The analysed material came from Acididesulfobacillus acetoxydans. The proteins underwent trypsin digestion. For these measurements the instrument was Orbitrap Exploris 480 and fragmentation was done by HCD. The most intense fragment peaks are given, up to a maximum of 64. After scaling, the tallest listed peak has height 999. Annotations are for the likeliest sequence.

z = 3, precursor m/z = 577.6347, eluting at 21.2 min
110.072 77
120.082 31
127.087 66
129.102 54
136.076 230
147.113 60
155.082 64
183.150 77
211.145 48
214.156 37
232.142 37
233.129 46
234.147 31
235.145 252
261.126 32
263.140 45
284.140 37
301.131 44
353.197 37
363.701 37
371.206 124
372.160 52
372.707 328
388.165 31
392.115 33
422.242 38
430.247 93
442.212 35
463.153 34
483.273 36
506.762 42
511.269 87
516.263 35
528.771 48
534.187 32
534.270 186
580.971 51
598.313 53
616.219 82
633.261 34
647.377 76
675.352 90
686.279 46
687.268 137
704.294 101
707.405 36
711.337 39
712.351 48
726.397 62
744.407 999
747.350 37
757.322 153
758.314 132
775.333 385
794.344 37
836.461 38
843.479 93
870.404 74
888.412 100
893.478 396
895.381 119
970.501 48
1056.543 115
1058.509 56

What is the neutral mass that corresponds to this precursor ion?
Mass (neutral) 1729.882 Da, computed as (m/z − 1.00728) × 3.

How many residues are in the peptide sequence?
The peptide is 15 residues long.

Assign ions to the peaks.
110.072: immonium H | 129.102: y1-18 | 136.076: immonium Y | 147.113: y1 | 183.150: internal PI-28 | 211.145: internal PI | 214.156: a2 | 234.147: y2 | 261.126: internal IM[Oxidation] | 301.131: internal YH | 353.197: y3-18 | 363.701: y6-18^2 | 371.206: y3 | 372.160: b3-17 | 372.707: y6^2 | 388.165: internal YHS | 392.115: internal M[Oxidation]ED | 422.242: y7^2 | 463.153: internal M[Oxidation]EDA | 511.269: internal PIYH | 516.263: y4-18 | 534.270: y4 | 633.261: b5 | 686.279: b6-18 | 687.268: b6-17 | 704.294: b6 | 711.337: b7-64 | 726.397: y6-18 | 744.407: y6 | 757.322: b7-18 | 758.314: b7-17 | 775.333: b7 | 843.479: y7 | 870.404: b8-18 | 888.412: b8

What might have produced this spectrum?
QIM[Oxidation]EDAAIVPIYHSK
Confidence: 99%

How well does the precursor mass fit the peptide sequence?
A theoretical m/z of 577.6309 puts the error at +6.6 ppm.

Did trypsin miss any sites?
There are none.